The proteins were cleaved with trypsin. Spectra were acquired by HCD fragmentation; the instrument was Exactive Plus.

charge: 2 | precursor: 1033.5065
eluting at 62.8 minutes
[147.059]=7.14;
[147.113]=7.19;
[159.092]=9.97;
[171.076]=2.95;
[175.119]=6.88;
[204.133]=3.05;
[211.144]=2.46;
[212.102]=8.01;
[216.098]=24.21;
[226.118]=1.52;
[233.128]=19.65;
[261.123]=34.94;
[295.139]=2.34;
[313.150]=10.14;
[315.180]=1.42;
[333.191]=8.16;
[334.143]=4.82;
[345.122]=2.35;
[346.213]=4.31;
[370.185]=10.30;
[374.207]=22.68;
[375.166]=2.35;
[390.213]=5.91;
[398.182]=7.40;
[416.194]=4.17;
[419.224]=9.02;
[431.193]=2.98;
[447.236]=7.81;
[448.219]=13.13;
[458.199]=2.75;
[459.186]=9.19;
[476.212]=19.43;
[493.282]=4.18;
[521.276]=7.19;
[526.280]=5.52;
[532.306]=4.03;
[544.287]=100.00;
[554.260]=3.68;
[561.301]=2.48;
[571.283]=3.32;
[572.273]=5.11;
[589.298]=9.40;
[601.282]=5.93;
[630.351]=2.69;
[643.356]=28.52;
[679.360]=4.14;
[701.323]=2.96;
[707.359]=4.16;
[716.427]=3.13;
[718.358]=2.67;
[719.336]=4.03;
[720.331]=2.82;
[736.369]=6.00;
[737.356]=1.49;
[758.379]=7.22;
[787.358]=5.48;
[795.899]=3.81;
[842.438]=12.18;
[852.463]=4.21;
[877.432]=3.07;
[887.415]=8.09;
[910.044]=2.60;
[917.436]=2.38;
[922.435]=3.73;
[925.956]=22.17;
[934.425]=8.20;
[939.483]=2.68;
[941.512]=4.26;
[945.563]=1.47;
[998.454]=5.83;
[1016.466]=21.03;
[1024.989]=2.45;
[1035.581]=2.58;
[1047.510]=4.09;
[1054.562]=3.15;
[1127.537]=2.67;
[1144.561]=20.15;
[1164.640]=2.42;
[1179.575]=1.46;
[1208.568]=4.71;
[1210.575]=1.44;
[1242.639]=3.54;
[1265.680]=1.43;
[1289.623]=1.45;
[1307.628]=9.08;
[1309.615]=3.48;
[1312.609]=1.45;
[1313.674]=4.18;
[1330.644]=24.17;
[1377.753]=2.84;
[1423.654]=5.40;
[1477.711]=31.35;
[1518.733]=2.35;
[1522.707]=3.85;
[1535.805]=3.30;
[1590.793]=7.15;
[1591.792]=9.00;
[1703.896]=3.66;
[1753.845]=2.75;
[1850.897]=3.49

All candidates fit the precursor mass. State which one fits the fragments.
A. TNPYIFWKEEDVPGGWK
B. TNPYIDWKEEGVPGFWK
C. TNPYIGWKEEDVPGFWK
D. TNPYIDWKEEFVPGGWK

Candidate A: TNPYIFWKEEDVPGGWK. Ion types: b and y; matched: 27 for A, 13 for B, 13 for C and 19 for D.

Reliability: 0.99
Ion assignments: 147.11 y1+; 333.19 y2+; 390.21 y3+; 447.24 y4+; 544.29 y5+; 643.36 y6+; 758.38 y7+; 887.42 y8+; 1016.47 y9+; 1144.56 y10+; 1330.64 y11+; 1477.71 y12+; 1590.79 y13+; 795.90 y13++; 1753.85 y14+; 877.43 y14++; 1850.90 y15+; 925.96 y15++; 216.10 b2+; 313.15 b3+; 476.21 b4+; 589.30 b5+; 736.37 b6+; 922.44 b7+; 1179.58 b9+; 1423.65 b11+; 1522.71 b12+; 315.18 y2-H2O+; 998.45 y9-H2O+; 1127.54 y10-NH3+; 917.44 y15-NH3++; 295.14 b3-H2O+; 458.20 b4-H2O+; 459.19 b4-NH3+; 571.28 b5-H2O+; 572.27 b5-NH3+; 718.36 b6-H2O+; 719.34 b6-NH3+; 448.22 a4+; 561.30 a5+; 1024.99 prec-NH3++; 212.10 internal NP; 233.13 internal PY-CO; 261.12 internal PY; 374.21 internal PYI; 375.17 internal NPY; 398.18 internal PGGW; 521.28 internal PYIF; 707.36 internal PYIFW; 159.09 imm. W; 1591.79 y13+ isotope